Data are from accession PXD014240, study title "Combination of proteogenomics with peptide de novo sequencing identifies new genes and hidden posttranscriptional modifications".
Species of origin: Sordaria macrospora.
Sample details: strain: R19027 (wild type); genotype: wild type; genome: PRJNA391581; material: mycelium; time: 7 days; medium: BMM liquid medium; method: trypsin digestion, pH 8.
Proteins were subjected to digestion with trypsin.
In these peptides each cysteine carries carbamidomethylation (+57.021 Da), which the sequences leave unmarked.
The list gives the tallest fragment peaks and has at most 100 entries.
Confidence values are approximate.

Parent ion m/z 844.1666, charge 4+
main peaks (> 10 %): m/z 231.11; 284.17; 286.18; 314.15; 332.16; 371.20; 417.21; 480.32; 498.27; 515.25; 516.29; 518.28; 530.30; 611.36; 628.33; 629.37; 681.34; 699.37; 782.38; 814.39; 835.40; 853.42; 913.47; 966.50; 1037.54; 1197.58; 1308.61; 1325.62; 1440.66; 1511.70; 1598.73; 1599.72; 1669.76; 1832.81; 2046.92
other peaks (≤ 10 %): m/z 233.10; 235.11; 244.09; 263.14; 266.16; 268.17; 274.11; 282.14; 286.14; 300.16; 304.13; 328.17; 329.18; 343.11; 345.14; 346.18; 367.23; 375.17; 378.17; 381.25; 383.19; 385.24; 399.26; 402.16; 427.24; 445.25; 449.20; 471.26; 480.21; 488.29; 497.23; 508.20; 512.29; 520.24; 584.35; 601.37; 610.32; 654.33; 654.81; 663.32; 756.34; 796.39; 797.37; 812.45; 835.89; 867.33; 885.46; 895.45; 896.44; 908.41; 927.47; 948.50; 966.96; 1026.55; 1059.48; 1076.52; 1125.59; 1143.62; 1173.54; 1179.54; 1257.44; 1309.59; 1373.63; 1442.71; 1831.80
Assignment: VMTLALPTTTNLADVYASADQCAIATYFSHK
Confidence: 99%
Competing matches: none in contention
Modifications: only the fixed ones | Calculated mass: 3372.6370 Da | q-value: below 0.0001 | From protein: Protein transport protein SEC24 (SMACR_03493, A0A8S8ZGI0) | Taxon: Sordaria macrospora | Measured neutral mass: 3372.637 Da | Residues the ladder does not order: V1-M2, P7-N11, D14-V15, H30-K31
Fragment assignments:
ion	m/z
b2	231.11
internal-MT	233.10
internal-YA	235.11
internal-DQ	244.09
internal-VY	263.14
y2-18	266.16
internal-TLA-18	268.17
internal-SAD	274.11
internal-PTT-18	282.14
y2	284.17
internal-ADV	286.14
internal-TLA	286.18
internal-PTT	300.16
b3-18	314.15
internal-MTL-18	328.17
internal-TNL	329.18
b3	332.16
internal-ASAD	345.14
internal-MTL	346.18
y3	371.20
internal-DVY	378.17
internal-SADQ	402.16
b4-18	427.24
b4	445.25
internal-ADVY	449.20
a5	488.29
b5-18	498.27
internal-PTTTN	515.25
b5	516.29
y4	518.28
b6-18	611.36
internal-PTTTNL	628.33
b6	629.37
y11-17^2	654.81
y11^2	663.32
y5	681.34
y13^2	756.34
y6	782.38
y15^2	835.40
y7	853.42
y16-17^2	908.41
y8-18	948.50
y8	966.50
y9	1037.54
y19^2	1059.48
b11-18	1125.59
b11	1143.62
y10-18	1179.54
y10	1197.58
y11-17	1308.61
y11	1325.62
y12	1440.66
y13	1511.70
y14	1598.73
y15	1669.76
y16	1832.81
y18	2046.92